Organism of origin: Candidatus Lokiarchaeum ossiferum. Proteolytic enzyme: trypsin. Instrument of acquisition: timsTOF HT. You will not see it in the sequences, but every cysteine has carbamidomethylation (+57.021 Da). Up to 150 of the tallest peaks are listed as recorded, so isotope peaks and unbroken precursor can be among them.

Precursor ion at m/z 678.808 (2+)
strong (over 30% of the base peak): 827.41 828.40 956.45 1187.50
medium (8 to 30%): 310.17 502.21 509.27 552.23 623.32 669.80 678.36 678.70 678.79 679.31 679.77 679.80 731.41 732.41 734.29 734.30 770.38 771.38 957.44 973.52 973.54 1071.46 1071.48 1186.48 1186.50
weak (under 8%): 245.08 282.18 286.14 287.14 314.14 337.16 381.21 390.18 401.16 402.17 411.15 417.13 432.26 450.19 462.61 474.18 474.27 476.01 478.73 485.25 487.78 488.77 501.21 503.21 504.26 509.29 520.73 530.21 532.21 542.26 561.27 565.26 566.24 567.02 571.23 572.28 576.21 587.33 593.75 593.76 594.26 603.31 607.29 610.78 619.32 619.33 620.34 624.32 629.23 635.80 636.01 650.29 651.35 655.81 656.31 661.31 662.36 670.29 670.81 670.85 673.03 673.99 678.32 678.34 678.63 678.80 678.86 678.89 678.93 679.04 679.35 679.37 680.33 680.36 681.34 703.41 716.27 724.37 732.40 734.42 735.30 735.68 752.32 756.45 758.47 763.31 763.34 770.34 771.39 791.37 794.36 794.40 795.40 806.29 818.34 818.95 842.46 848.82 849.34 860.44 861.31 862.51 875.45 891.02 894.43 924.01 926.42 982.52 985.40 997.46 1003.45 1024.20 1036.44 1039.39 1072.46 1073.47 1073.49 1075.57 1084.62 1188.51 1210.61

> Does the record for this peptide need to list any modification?
No modifications to list.

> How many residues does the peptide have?
Its length is 12 residues.

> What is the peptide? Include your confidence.
GLDDEGFNQAYK
Confidence in the match: 99%

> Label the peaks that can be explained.
- b3, 286.14
- y2, 310.17
- y3, 381.21
- internal-FNQ, 390.18
- y8^2, 478.73
- y4, 509.27
- b5, 530.21
- y10^2, 593.75
- y10^2 M+1, 594.26
- y5, 623.32
- y5 M+1, 624.32
- y11^2, 650.29
- precursor-H2O^2, 669.80
- precursor-NH3^2, 670.29
- b7, 734.29
- b7 M+1, 735.30
- y6, 770.38
- y6 M+1, 771.38
- y6 M+1, 771.39
- y7, 827.41
- y7 M+1, 828.40
- y8, 956.45
- y9, 1071.48
- y10, 1186.50
- y10 M+1, 1187.50

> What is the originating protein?
GTP-binding protein (NEF87_000729, A0ABY6HPQ2), residues 22 to 33.

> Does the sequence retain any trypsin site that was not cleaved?
Zero.

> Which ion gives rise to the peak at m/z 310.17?
At m/z 310.17: y2, corresponding to the last 2 residues (YK), charge 1+.